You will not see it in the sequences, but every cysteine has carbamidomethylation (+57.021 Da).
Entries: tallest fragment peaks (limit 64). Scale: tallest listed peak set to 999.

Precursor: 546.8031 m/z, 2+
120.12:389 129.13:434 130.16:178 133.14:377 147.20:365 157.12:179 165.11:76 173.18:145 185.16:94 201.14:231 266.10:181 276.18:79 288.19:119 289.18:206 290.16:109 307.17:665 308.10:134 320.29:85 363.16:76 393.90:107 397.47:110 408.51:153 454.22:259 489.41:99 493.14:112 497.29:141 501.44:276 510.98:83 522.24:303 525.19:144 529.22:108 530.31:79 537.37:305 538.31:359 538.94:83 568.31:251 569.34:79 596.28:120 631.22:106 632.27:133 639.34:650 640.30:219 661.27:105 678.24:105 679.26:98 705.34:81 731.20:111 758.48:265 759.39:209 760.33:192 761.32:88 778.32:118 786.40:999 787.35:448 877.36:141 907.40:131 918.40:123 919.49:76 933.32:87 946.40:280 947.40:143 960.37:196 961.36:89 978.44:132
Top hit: RNLLAAFCK, probability 99%
Modified residues: only the fixed ones | Calculated monoisotopic mass: 1091.5910 Da | Precursor mass error: +0.6 ppm | Share of listed intensity explained: 50% | Protein: Cohesin subunit SA-2 (Stag2, O35638) | Protein positions: 862-870 | Protein's organism: Mus musculus | Precursor neutral mass: 1091.592 Da | Order not shown by the fragments: R1-L4
Fragment annotation:
120.12 389 imm. F
129.13 434 a1
130.16 178 unassigned
133.14 377 unassigned
147.20 365 y1
157.12 179 unassigned
165.11 76 unassigned
173.18 145 unassigned
185.16 94 unassigned
201.14 231 unassigned
266.10 181 unassigned
276.18 79 unassigned
288.19 119 unassigned
289.18 206 y2-H2O
290.16 109 unassigned
307.17 665 y2
308.10 134 unassigned
320.29 85 unassigned
363.16 76 unassigned
393.90 107 unassigned
397.47 110 unassigned
408.51 153 unassigned
454.22 259 y3
489.41 99 unassigned
493.14 112 unassigned
497.29 141 b4
501.44 276 unassigned
510.98 83 unassigned
522.24 303 unassigned
525.19 144 y4
529.22 108 unassigned
530.31 79 unassigned
537.37 305 prec-H2O 2+
538.31 359 unassigned
538.94 83 unassigned
568.31 251 b5
569.34 79 b5 13C
596.28 120 y5
631.22 106 unassigned
632.27 133 unassigned
639.34 650 b6
640.30 219 b6 13C
661.27 105 unassigned
678.24 105 unassigned
679.26 98 unassigned
705.34 81 unassigned
731.20 111 unassigned
758.48 265 a7
759.39 209 unassigned
760.33 192 unassigned
761.32 88 unassigned
778.32 118 unassigned
786.40 999 b7
787.35 448 b7 13C
877.36 141 unassigned
907.40 131 unassigned
918.40 123 unassigned
919.49 76 unassigned
933.32 87 unassigned
946.40 280 b8
947.40 143 b8 13C
960.37 196 unassigned
961.36 89 unassigned
978.44 132 unassigned

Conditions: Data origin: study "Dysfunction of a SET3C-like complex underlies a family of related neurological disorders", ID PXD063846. In terms of species, the sample is from Mus musculus. Recorded for this sample: material: cells; treatment: bait: wild-type EGFP-ANKRD11. Digestion was done with trypsin. The method of fragmentation was HCD. Fragment tolerance: 0.5 m/z.